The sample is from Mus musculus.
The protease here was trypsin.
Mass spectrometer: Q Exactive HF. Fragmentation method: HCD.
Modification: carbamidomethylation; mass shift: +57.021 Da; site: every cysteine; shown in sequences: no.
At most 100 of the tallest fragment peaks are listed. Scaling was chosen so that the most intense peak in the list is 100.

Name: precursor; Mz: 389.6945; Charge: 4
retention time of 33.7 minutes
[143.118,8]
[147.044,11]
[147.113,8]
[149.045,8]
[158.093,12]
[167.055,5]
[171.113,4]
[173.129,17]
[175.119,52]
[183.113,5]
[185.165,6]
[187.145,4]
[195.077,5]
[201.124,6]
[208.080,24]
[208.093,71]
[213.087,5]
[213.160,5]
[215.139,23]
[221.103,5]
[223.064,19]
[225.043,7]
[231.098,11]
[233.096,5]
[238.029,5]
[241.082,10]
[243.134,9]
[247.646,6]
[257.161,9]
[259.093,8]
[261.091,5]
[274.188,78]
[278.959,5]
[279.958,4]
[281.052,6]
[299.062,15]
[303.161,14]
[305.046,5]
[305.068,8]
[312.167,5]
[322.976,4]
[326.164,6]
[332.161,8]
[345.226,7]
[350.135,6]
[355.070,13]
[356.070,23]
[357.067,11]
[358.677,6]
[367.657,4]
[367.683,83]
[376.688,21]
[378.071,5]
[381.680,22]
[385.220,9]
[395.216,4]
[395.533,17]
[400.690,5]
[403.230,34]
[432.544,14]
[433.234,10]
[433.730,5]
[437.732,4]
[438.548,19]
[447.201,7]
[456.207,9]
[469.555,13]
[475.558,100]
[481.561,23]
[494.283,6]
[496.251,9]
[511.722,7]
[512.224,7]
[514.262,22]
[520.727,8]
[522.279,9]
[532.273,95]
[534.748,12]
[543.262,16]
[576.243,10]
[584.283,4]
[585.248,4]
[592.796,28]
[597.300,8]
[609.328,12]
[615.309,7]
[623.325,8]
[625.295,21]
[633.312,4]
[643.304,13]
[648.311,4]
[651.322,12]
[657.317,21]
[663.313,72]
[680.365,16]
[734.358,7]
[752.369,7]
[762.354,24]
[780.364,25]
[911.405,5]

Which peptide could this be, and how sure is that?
{"LEEVREHMEEVR": "99%"}

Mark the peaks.
| m/z | ion |
|---|---|
| 532.273 | y4 |
| 274.188 | y2 |
| 663.313 | y5 |
| 175.119 | y1 |
| 403.230 | y3 |
| 592.796 | y9 2+ |
| 215.139 | a2 |
| 481.561 | y11 3+ |
| 514.262 | y4-H2O |
| 657.317 | y10 2+ |
| 438.548 | y10 3+ |
| 395.533 | y9 3+ |
| 543.262 | y8 2+ |
| 534.748 | y8-NH3 2+ |
| 158.093 | y1-NH3 |
| 243.134 | b2 |
| 257.161 | y2-NH3 |
| 456.207 | y7-H2O 2+ |
| 522.279 | internal VREH |
| 385.220 | y3-H2O |
| 332.161 | y5 2+ |
| 400.690 | y6 2+ |
| 911.405 | y7-H2O |
| 648.311 | y10-H2O 2+ |
| 584.283 | y9-NH3 2+ |

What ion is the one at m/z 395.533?
The peak at m/z 395.533 is assigned to y9 3+, which represents the last 9 residues (VREHMEEVR), charge 3+.